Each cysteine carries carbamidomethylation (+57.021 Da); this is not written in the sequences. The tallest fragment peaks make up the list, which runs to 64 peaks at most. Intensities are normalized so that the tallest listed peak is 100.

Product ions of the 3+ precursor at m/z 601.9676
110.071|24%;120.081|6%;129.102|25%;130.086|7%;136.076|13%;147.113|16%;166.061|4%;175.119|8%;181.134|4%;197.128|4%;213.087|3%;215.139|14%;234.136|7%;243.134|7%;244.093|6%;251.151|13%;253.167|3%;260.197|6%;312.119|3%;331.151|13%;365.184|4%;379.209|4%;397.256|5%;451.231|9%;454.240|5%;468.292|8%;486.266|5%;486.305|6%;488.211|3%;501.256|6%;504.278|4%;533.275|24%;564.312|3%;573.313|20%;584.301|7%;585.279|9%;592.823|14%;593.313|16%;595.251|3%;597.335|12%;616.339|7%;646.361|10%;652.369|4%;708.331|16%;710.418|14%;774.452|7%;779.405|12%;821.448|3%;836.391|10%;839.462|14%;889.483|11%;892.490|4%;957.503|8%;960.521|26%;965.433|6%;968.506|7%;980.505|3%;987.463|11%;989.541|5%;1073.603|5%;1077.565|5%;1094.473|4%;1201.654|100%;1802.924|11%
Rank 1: IHQDVDQEELEAHLK (confidence 0.99)
PTMs: none | Calculated mass: 1802.8799 Da | Share of listed intensity explained: 31% | Neutral mass: 1802.881 Da | Order taken from the database: I1-H2, D4-D6
Fragment matches:
mz,ion
110.071,imm H
129.102,y1-H2O
130.086,y1-NH3
147.113,y1
251.151,b2
260.197,y2
379.209,b3
397.256,y3
451.231,internal-LEAH
468.292,y4
597.335,y5
708.331,b6
710.418,y6
821.448,y7-H2O
836.391,b7
839.462,y7
965.433,b8
968.506,y8
1094.473,b9

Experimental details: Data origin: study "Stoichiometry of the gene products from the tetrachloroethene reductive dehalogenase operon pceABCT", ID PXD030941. Digestion of the proteins employed trypsin. For these measurements the instrument was Orbitrap Exploris 480.